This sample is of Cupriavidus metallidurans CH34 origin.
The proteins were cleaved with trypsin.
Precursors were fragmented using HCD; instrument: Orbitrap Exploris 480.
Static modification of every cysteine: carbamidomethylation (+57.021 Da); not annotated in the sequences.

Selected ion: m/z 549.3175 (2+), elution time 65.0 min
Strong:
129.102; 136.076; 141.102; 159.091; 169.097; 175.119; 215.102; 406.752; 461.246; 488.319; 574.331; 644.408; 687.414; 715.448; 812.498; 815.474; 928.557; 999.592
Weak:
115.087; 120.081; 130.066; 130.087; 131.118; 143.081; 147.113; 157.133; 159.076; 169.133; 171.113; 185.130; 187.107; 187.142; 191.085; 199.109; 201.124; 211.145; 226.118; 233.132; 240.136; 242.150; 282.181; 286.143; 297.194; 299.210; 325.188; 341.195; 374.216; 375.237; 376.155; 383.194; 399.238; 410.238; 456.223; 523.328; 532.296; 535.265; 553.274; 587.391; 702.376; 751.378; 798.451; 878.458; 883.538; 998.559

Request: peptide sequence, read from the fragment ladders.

The neutral mass is 1096.620 Da for the 2+ precursor at m/z 549.3175.

Beginning at water plus a proton (19.018), read the y ions from the C-terminus:
y1 175.119: +156.101 = R
y3 375.237: +200.118 = possibly L/I + S, or T + V
y4 488.319: +113.082 = L/I
y5 587.391: +99.072 = V
y6 644.408: +57.017 = G
y7 715.448: +71.040 = A
y8 812.498: +97.050 = P
y9 883.538: +71.040 = A
y10 998.559: +115.021 = D
From the last y ion up to MH+: 99.07 = V

Take a proton (1.007) as the start and read the b series from the N-terminus:
b2 215.102: +214.095 = possibly D + V
b3 286.143: +71.041 = A
b4 383.194: +97.051 = P

Reading, N- to C-terminus: VDAPAGVL<200.118>R (unresolved stretches are given as masses). L stands for leucine or isoleucine, which have the same mass.

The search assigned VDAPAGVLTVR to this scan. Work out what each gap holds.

The gap of 200.118 is TV, calculated 200.116.
The whole peptide comes to 1096.624 Da, against 1096.620 measured.

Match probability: 99%
Identified fragments: 175.119 [y1], 187.107 [a2], 215.102 [b2], 226.118 [internal PAG], 240.136 [internal APA], 286.143 [b3], 325.188 [internal PAGV], 375.237 [y3], 383.194 [b4], 406.752 [y8 2+], 488.319 [y4], 587.391 [y5], 644.408 [y6], 715.448 [y7], 812.498 [y8], 883.538 [y9], 998.559 [y10]
Further peaks fit a co-eluting peptide: PALQLISAQR (2+, m/z 548.83): 169.097 [b2], 282.181 [b3], 374.216 [y3], 410.238 [b4], 461.246 [y4], 523.328 [b5], 574.331 [y5], 687.414 [y6], 815.474 [y7], 928.557 [y8], 999.592 [y9]